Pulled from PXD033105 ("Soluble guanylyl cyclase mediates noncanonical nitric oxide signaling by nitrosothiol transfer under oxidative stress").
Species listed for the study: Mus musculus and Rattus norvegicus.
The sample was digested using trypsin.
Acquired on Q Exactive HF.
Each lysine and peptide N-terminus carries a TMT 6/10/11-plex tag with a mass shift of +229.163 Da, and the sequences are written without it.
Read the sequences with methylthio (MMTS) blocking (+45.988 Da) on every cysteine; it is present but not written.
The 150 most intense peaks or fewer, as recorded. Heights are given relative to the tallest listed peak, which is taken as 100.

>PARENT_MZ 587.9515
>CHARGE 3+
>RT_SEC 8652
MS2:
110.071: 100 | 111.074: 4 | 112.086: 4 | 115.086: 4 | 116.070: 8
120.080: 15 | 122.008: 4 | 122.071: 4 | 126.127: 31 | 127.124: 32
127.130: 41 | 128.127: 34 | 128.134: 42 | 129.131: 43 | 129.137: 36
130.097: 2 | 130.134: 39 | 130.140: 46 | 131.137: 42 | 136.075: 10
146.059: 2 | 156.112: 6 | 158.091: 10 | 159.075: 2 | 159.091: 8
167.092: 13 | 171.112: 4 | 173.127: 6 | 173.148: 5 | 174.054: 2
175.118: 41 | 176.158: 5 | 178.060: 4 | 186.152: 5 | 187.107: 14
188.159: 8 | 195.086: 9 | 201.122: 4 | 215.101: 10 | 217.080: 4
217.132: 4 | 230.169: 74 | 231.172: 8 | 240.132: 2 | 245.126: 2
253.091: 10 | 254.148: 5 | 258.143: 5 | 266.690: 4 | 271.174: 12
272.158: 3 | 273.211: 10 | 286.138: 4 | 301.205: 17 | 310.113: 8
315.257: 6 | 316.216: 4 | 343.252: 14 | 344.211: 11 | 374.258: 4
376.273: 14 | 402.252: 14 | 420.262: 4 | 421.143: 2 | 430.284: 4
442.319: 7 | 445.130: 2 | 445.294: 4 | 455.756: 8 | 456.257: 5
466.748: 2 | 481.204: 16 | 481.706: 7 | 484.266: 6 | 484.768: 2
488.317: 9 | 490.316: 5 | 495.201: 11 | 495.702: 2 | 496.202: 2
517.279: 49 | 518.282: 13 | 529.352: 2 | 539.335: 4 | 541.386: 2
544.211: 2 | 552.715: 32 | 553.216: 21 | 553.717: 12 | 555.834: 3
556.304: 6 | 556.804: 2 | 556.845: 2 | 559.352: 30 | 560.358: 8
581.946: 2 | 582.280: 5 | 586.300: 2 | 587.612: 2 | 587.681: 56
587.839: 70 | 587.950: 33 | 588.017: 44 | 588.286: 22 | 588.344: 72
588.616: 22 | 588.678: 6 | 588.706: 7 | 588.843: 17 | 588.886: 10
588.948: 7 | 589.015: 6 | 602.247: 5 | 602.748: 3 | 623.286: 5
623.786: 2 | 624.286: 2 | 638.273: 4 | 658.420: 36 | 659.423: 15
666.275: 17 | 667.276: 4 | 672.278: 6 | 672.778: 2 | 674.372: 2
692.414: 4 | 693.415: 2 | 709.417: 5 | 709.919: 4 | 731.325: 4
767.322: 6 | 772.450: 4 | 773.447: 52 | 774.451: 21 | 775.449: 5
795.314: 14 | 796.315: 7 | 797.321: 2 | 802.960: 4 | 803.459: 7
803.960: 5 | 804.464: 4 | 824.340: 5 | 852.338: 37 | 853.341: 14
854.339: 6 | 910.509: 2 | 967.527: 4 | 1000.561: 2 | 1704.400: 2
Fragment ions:
ion	m/z
y1 +R	175.12
y4 +SLL	488.32
y5 +A	559.35
y6 +V	658.42
y7 +D	773.45
y8 +H	910.51
y8++	455.76
y9 +G	967.53
y9++	484.27
y11++ +CE	623.29
y13++ +TD	731.33
b1 +A	301.21
b2 +T	402.25
b3 +D	517.28
b4 +C	666.28
b5 +E	795.31
b6 +G	852.34
b7++ +H	495.20
b8++ +D	552.72
b9++ +V	602.25
y1-NH3	158.09
y2-NH3	271.17
b11-H2O++	672.28
a1	273.21
a2	374.26
a5	767.32
a6	824.34
prec-H2O+++	581.95
prec-NH3+++	582.28
prec+++	587.95
internal AS	159.08
internal GH-CO	167.09
internal VA	171.11
internal SL-CO	173.13
internal DV-CO	187.11
internal GH	195.09
internal SL	201.12
internal DV	215.10
internal TD	217.08
internal VAS-H2O	240.13
internal HD	253.09
internal ASL-H2O	254.15
internal VAS	258.14
internal ASL	272.16
internal DVA	286.14
internal GHD	310.11
Imm-H	110.07
Imm-R-NH3	112.09
cleaved tag	230.17
reporter	126.13
reporter	127.12
reporter	127.13
reporter	128.13
reporter	128.13
reporter	129.13
reporter	129.14
reporter	130.13
reporter	130.14
reporter	131.14
Imm-H isotope	111.07
cleaved tag isotope	231.17
y8++ isotope	456.26
y9++ isotope	484.77
b7++ isotope	495.70
b7++ 2nd isotope	496.20
b3 isotope	518.28
b8++ isotope	553.22
b8++ 2nd isotope	553.72
y5 isotope	560.36
prec+++ isotope	588.29
prec+++ 2nd isotope	588.62
b9++ isotope	602.75
y11++ isotope	623.79
y11++ 2nd isotope	624.29
y6 isotope	659.42
b4 isotope	667.28
b11-H2O++ isotope	672.78
y7 isotope	774.45
y7 2nd isotope	775.45
b5 isotope	796.32
b5 2nd isotope	797.32
b6 isotope	853.34
b6 2nd isotope	854.34
Best hit: ATDCEGHDVASLLR
Match probability: 99%
Mods: only the fixed ones; Formula: C69[13C]4H121N20[15N]O25S2; Precursor error: -3.5 ppm; Explained intensity: 70%; Cleavages seen: 11 of 13; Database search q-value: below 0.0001; Precursor neutral mass: 1760.833 Da